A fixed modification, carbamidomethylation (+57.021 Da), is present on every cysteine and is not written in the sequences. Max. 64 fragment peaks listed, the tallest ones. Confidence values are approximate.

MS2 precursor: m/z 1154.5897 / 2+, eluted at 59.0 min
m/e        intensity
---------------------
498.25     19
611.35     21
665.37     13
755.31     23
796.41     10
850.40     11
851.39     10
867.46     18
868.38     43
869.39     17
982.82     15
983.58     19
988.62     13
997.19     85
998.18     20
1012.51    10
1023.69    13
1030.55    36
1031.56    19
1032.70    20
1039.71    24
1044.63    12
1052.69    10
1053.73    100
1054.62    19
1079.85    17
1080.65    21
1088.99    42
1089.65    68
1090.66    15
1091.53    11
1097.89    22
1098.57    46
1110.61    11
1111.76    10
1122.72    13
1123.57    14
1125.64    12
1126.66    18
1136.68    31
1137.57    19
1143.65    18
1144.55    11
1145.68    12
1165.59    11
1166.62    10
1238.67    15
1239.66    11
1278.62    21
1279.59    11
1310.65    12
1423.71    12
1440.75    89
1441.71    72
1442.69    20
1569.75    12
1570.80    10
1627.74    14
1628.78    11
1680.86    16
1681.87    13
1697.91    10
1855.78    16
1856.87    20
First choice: IPGDLDQEPSLLYADLDHLAL
Assignment confidence: secure, 99%
Chemical formula: C104H162N24O35 | Theoretical neutral mass: 2307.1634 Da | Bond coverage: 11 of 20 | Measured neutral mass: 2307.165 Da
Annotated peaks: 796.41 y7 | 867.46 y8 | 1030.55 y9 | 1143.65 y10 | 1440.75 y13 | 1569.75 y14 | 1697.91 y15 | 611.35 b6 | 868.38 b8 | 1165.59 b11 | 1278.62 b12 | 1627.74 b15 | 1855.78 b17 | 997.19 b18^2 | 1053.73 b19^2 | 1012.51 y9-H2O | 1238.67 y11-H2O | 1680.86 y15-NH3 | 850.40 b8-H2O | 1423.71 b13-H2O | 1088.99 b20^2 or y20-H2O^2 | 1145.68 p-H2O^2 | 869.39 b8 M+1 | 1031.56 y9 M+1 | 1144.55 y10 M+1 | 1166.62 b11 M+1 | 1239.66 y11-H2O M+1 | 1279.59 b12 M+1 | 1570.80 y14 M+1 | 1628.78 b15 M+1 | 1681.87 y15-NH3 M+1 | 1856.87 b17 M+1

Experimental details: Sample details: run type: standard; material: synthetic tryptic peptide pool. Fragment spectra were generated by CID and measured on Orbitrap Fusion ETD. Expect fragment mass errors of up to 0.5 m/z. Sample: chemically synthesised peptides.